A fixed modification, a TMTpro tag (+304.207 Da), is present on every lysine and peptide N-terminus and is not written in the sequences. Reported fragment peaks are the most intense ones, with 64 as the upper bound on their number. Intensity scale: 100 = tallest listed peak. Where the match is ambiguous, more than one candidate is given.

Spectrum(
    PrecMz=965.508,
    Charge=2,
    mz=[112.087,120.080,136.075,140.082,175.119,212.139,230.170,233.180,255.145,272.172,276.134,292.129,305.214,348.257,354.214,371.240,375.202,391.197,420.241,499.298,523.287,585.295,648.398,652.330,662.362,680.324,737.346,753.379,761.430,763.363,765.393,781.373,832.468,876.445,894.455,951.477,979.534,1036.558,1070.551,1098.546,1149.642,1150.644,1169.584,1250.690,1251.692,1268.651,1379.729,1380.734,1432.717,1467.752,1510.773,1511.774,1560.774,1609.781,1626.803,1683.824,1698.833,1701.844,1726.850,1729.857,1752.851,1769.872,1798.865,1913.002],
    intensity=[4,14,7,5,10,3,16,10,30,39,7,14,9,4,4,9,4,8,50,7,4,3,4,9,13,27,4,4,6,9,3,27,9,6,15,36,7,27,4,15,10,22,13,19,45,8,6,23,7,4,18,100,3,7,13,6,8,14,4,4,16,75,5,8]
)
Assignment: DMETIGFAVYQVPR - confident
PTMs: only the fixed ones
Molecular formula: C81[13C]7H137N19[15N]2O25S
Explained intensity: 55%
From protein: Calpain-1 catalytic subunit (Capn1, O35350)
Position in protein: 437-450
Neutral mass: 1929.001 Da
Peak assignments: 420.24 is b1; 272.17 is y2; 951.48 is b6; 255.15 is y2-17; 1036.56 is y9; 680.32 is b3; 781.37 is b4; 1250.69 is y11; 1510.77 is y13; 1098.55 is b7; 894.46 is b5; 120.08 is imm(F); 292.13 is YQ internal; 662.36 is y5; 1169.58 is b8; 1149.64 is y10; 175.12 is y1; 371.24 is y3; 305.21 is cleaved tag; 832.47 is y7; 652.33 is a3; 763.36 is b4-18; 1268.65 is b9; 391.20 is VYQ internal; 499.30 is y4; 979.53 is y8; 136.08 is imm(Y); 276.13 is GFA internal; 1379.73 is y12; 876.45 is b5-18; 761.43 is y6; 753.38 is a4; 354.21 is y3-17; 375.20 is GFAV internal; 523.29 is a2; 1070.55 is a7; 112.09 is imm(R-17)

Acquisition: Biological source: Mus musculus. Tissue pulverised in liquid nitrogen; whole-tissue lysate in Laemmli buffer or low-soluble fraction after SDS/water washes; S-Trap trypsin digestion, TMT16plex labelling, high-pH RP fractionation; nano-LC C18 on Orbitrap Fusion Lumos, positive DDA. Sample details: strain: C57BL/6J; genotype: wild type; mixed in run: ages 6, 15, 24 and 30 months. Proteolysis: trypsin. MS/MS acquired on Orbitrap Fusion Lumos.